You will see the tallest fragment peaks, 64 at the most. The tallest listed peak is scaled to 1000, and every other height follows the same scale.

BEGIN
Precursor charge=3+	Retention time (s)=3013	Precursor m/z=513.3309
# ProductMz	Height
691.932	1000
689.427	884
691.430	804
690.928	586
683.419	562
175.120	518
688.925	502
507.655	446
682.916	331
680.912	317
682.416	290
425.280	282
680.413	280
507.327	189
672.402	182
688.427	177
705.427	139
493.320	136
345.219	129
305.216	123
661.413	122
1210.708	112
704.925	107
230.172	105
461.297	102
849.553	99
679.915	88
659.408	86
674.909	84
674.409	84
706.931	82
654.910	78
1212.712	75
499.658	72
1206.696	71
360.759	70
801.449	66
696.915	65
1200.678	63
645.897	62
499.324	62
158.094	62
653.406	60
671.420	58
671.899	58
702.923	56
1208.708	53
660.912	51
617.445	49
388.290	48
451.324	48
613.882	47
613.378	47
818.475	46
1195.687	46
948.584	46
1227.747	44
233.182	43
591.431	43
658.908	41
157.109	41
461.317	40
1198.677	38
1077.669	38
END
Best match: [TMTpro]-RLDELK[TMTpro]R (favoured, 80%)
Observed mass: 1536.971 Da
Identified fragments: {"b3": 689.427, "y1": 175.120, "p-NH3 3+": 507.655, "y4 2+": 425.280, "p-H2O 3+": 507.327, "b3-NH3": 672.402, "b3 2+": 345.219, "intact tag": 305.216, "y4": 849.553, "y3 2+": 360.759, "b4-NH3": 801.449, "y1-NH3": 158.094, "b3-H2O": 671.420, "b4": 818.475, "y1-H2O": 157.109, "b1": 461.317, "y6": 1077.669}

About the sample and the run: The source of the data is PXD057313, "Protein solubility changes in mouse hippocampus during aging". The specimen is from Mus musculus. Recorded for this sample: run type: fraction series; material: hippocampus; fraction: 8. Proteolysis: trypsin. Note that the data were acquired on Orbitrap Exploris 480 with HCD fragmentation.